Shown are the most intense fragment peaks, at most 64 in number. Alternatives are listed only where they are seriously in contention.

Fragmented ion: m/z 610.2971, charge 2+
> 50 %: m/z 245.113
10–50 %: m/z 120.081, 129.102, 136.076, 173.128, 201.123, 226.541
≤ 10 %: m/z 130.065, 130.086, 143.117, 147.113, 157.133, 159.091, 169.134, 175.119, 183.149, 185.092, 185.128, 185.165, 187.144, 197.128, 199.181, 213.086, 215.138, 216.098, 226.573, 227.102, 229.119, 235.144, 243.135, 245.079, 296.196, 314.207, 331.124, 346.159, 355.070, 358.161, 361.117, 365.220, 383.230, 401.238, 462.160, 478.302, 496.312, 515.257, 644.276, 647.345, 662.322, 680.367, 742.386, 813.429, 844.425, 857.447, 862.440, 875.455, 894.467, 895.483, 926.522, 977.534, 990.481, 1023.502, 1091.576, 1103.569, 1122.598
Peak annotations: y2 245.113, y3 346.159, b2 201.123, b3 314.207, b4 401.238, y2-18 227.102, b3-18 296.196, b4-18 383.230, b5-18 496.312, a2 173.128, int. NT 216.098, int. DNT 331.124, int. MDN 361.117
Best candidate: SILSLMDNTPE, probability 99%
Elemental formula: C51H86N12O20S
Calculated monoisotopic mass: 1218.5802 Da
Error: -0.5 ppm
Intensity explained: 46%
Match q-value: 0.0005
Neutral mass: 1218.580 Da
Peptide ends: one end was not made by the enzyme
Order not shown by the fragments: S1-I2, L5-N8, P10-E11

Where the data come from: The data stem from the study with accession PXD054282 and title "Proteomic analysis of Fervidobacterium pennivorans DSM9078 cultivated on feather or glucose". This one is from Fervidobacterium pennivorans DSM 9078. Conditions of this sample: strain: DSM 9078; genome: CP003260. The enzyme used for digestion was trypsin. Instrument of acquisition: Orbitrap Exploris 480.